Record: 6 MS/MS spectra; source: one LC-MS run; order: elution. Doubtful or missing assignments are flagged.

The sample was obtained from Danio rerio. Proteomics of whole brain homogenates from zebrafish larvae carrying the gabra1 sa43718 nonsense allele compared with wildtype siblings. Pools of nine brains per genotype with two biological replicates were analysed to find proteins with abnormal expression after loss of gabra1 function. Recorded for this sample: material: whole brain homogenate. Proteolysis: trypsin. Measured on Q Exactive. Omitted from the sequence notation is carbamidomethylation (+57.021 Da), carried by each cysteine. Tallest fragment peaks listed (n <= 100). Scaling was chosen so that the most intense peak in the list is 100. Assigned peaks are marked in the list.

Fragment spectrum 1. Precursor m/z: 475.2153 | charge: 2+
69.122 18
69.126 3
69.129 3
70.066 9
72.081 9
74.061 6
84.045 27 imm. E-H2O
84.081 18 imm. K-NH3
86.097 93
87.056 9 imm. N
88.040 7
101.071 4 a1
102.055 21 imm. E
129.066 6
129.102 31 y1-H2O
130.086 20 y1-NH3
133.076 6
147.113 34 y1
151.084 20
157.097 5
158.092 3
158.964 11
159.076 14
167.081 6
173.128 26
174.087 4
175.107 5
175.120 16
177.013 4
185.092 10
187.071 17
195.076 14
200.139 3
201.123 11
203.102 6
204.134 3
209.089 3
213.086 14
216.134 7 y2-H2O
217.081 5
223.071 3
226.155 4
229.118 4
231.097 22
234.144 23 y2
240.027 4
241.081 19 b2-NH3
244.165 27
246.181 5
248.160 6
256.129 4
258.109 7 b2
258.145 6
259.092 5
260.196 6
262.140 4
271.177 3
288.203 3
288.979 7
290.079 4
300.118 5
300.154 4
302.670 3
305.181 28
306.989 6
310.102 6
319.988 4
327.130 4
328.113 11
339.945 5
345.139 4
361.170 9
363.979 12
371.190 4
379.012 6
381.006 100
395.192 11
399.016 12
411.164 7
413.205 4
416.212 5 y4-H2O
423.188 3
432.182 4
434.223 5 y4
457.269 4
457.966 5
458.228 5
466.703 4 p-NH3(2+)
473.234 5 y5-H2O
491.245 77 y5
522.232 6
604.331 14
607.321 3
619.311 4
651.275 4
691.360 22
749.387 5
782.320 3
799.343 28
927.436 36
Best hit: QENSGAESK (prob. 65%); QESNGAESK (prob. 5%)
These differ by one swap of neighbours.
Precursor neutral mass: 948.416 Da

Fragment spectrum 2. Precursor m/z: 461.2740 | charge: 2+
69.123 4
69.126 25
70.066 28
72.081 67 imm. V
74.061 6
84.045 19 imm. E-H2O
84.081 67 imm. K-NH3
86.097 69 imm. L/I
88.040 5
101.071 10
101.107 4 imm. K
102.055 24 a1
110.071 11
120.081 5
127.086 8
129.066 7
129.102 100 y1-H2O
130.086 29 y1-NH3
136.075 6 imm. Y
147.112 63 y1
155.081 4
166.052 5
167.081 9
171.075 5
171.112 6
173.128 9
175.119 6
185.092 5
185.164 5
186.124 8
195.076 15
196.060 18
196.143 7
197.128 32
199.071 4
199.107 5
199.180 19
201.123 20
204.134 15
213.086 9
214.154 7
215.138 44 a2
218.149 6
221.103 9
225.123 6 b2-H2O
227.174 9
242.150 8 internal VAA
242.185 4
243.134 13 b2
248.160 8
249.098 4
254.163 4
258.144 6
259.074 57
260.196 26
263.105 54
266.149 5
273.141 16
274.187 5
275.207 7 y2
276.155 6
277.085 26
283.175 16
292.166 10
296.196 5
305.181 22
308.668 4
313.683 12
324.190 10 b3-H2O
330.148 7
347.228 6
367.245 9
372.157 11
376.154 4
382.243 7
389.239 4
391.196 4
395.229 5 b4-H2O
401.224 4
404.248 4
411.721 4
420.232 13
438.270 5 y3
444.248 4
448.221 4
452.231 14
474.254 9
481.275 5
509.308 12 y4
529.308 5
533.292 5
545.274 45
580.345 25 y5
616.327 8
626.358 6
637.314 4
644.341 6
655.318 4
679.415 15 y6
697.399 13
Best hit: EIVAAYKK (prob. 95%)
Monoisotopic mass: 920.5331 Da
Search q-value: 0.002
Precursor neutral mass: 920.533 Da

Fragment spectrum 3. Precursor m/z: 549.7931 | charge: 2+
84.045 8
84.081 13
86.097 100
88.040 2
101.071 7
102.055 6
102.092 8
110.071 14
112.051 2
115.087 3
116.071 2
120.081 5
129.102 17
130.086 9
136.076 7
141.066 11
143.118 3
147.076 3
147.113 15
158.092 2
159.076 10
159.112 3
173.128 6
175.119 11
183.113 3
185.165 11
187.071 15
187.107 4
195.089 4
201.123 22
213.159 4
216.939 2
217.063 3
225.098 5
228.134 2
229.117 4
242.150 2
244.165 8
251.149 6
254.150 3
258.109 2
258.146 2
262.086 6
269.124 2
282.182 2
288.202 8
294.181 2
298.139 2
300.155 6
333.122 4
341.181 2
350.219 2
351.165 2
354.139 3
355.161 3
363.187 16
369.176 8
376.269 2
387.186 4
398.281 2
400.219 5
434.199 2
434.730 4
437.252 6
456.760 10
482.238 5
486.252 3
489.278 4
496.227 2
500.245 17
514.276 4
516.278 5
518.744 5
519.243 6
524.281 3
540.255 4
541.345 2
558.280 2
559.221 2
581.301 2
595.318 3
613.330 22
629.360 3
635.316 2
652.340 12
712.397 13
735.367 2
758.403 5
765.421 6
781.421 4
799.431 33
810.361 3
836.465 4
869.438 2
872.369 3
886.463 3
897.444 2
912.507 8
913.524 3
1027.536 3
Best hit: not identified
Precursor neutral mass: 1097.572 Da

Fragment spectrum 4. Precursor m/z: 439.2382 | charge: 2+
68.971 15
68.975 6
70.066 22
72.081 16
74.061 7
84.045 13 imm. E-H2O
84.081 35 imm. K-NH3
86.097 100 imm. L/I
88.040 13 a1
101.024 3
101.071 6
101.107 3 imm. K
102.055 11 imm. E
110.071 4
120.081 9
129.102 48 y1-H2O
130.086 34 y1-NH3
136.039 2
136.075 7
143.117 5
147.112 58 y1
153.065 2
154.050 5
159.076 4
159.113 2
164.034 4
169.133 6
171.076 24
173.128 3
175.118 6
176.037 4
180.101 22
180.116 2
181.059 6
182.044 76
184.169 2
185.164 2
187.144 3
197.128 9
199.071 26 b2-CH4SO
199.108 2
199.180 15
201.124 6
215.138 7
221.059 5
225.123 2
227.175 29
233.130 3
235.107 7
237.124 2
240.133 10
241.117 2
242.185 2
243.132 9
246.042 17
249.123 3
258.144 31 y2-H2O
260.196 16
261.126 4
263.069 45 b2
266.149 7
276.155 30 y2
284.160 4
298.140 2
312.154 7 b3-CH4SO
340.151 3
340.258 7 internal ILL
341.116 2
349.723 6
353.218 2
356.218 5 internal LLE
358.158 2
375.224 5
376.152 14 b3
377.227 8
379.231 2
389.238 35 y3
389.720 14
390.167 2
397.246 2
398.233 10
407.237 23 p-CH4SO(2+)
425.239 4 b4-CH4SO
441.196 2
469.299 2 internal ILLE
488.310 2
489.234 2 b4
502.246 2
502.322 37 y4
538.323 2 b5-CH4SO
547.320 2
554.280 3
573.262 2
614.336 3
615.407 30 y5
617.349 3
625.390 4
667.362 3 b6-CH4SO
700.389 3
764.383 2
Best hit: DM[+15.9949]ILLEK (prob. 75%)
Precursor neutral mass: 876.462 Da

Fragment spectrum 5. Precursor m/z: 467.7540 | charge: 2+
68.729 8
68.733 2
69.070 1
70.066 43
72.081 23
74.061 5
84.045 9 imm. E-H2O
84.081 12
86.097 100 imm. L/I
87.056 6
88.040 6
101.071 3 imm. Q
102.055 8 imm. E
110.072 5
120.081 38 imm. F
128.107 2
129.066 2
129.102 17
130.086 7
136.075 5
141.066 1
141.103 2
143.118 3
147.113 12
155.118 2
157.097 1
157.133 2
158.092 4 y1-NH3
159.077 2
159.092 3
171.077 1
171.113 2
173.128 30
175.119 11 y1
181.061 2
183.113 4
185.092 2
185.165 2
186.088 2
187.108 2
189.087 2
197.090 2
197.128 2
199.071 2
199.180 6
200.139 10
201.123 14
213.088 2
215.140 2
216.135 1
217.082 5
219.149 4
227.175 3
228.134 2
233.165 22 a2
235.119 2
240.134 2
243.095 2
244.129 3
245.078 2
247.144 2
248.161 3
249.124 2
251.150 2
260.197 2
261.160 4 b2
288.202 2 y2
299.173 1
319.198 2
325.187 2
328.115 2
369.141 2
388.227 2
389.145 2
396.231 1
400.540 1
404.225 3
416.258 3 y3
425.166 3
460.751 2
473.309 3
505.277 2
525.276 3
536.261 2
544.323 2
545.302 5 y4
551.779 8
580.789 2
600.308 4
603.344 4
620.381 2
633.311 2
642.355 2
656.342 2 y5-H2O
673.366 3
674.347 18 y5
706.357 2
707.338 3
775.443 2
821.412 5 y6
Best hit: LFEEQIR (prob. 90%)
Monoisotopic mass: 933.4920 Da
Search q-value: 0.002
Precursor neutral mass: 933.493 Da

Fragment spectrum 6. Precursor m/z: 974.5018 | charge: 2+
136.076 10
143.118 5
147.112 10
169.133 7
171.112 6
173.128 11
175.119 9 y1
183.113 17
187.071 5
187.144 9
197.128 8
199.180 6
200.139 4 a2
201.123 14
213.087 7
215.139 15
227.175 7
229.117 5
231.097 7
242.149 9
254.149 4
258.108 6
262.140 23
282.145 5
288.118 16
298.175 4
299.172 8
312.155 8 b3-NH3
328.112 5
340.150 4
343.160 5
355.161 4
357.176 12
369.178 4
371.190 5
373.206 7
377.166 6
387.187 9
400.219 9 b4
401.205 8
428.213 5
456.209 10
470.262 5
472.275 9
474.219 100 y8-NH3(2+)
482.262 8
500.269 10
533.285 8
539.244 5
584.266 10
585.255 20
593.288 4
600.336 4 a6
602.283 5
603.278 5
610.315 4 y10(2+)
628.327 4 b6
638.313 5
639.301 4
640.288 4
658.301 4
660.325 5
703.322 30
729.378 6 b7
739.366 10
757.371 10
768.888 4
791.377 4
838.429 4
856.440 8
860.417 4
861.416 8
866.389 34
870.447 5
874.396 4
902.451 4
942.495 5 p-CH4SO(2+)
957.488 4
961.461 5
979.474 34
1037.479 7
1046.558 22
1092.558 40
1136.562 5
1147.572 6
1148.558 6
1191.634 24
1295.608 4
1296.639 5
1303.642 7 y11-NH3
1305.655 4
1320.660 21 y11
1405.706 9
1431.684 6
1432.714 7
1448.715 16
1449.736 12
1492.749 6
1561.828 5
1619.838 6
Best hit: NLTALDTVRDM[+15.9949]PSQKSR (prob. 45%)
Precursor neutral mass: 1946.989 Da